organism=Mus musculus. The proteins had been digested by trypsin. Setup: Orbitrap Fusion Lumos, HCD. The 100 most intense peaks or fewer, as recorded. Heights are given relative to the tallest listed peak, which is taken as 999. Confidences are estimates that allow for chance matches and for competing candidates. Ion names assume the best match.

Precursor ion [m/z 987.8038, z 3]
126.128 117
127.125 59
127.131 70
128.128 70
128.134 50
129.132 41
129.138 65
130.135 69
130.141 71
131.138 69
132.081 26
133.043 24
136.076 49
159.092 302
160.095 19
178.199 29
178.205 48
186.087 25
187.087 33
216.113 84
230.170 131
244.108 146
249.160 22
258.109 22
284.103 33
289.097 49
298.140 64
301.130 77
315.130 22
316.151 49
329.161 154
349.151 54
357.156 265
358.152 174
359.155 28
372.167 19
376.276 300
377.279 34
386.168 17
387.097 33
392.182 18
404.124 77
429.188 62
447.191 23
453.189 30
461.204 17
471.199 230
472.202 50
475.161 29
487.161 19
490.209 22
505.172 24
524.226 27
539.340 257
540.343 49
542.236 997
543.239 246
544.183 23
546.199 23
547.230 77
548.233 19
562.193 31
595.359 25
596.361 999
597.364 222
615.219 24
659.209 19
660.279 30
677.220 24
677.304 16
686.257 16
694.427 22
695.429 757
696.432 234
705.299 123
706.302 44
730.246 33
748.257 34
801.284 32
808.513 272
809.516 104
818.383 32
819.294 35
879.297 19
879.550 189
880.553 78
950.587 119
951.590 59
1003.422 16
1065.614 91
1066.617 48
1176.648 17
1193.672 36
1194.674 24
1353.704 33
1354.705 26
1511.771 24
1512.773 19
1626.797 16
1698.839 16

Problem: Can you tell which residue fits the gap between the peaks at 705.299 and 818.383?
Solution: The step is 113.084; leucine or isoleucine (L/I) has residue mass 113.084 and matches it.

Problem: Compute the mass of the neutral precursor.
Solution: With 1.00728 as the proton mass, (m/z − 1.00728) × 3 = 2960.390 Da.

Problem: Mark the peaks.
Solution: 596.361 = y3, 542.236 = b5, 695.429 = y4, 159.092 = imm W, 376.276 = y1, 808.513 = y5, 357.156 = b3, 539.340 = y2, 543.239 = b5 13C, 696.432 = y4 13C, 471.199 = b4, 597.364 = y3 13C, 879.550 = y6, 358.152 = internal GWN, 329.161 = a3, 244.108 = internal GW, 230.170 = intact tag, 705.299 = b6, 950.587 = y7, 126.128 = tag reporter, 809.516 = y5 13C, 1065.614 = y8, 216.113 = internal GW-CO, 880.553 = y6 13C, 301.130 = internal WN, 404.124 = internal C(+57.02)QD, 130.141 = tag reporter, 127.131 = tag reporter, 128.128 = tag reporter, 131.138 = tag reporter, 130.135 = tag reporter, 129.138 = tag reporter, 298.140 = internal IDS-H2O, 429.188 = internal GWNA, 951.590 = y7 13C, 127.125 = tag reporter, 349.151 = internal NAY, 128.134 = tag reporter, 472.202 = b4 13C, 289.097 = internal C(+57.02)Q, 136.076 = imm Y, 540.343 = y2 13C, 316.151 = internal IDS, 1066.617 = y8 13C, 706.302 = b6 13C, 129.132 = tag reporter, 1193.672 = y9, 377.279 = y1 13C, 1353.704 = y10, 818.383 = b7, 453.189 = b4-H2O, 475.161 = internal C(+57.02)QDA, 359.155 = internal GWN 13C, 524.226 = b5-H2O, 1354.705 = y10 13C, 186.087 = internal NA, 1194.674 = y9 13C, 505.172 = internal TC(+57.02)QD, 1511.771 = y12, 133.043 = imm C(cam), 447.191 = internal DSLM, 258.109 = internal DAA, 315.130 = internal QDA, 372.167 = internal WNA, 160.095 = imm W 13C, 1512.773 = y12 13C, 392.182 = internal YID, 1176.648 = y9-NH3, 386.168 = internal QDAA, 677.304 = a6, 1003.422 = b9-NH3, 1626.797 = y13

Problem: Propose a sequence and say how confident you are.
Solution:
1. (+42.01)-AGWNAYIDSLMADGTC(+57.02)QDAAIVGYK(+229.16) [0.99]

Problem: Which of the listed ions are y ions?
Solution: y1, y2, y3, y4, y5, y6, y7, y8, y9, y10, y12 and y13.